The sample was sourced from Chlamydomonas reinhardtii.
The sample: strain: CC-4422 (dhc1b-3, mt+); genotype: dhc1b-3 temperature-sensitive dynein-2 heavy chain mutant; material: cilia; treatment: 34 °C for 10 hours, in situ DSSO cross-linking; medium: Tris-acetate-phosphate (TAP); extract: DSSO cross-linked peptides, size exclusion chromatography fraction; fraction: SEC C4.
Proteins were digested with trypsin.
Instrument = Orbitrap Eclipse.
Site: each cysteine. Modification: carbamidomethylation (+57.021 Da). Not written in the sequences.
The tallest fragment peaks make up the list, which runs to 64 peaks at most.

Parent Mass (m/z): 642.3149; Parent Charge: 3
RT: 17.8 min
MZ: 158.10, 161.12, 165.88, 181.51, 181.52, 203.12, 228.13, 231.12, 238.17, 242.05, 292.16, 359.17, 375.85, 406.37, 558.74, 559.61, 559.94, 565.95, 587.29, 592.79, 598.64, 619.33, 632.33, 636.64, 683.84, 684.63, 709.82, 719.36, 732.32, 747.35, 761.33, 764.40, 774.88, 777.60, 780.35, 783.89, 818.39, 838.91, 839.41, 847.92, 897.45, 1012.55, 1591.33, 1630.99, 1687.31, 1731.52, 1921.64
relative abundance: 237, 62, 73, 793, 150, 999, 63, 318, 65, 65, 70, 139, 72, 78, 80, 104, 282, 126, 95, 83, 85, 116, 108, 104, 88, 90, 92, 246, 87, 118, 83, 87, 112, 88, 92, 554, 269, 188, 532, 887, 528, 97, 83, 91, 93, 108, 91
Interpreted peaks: a2 = 203.12 | int(VQ) = 228.13 | b2 = 231.12 | int(KY) = 292.16 | b3 = 359.17 | y15+++ = 598.64 | y10++ = 619.33 | y5 = 632.33 | prec-NH3+++ = 636.64 | y11++ = 683.84 | y12++ = 719.36 | y6 = 747.35 | y13-H2O++ = 774.88 | y13++ = 783.89 | y7 = 818.39 | y14-H2O++ = 838.91 | y14-NH3++ = 839.41 | y14++ = 847.92 | y15++ = 897.45
Call: MVQEAEKYKADDEQLK
Match probability: 0.99
Mods: none | Molecular formula: C82H133N21O30S | Monoisotopic mass: 1923.9248 Da | Bonds covered: 9 of 15 | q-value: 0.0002 | Stretches of unproven order: K7-K9, D12-K16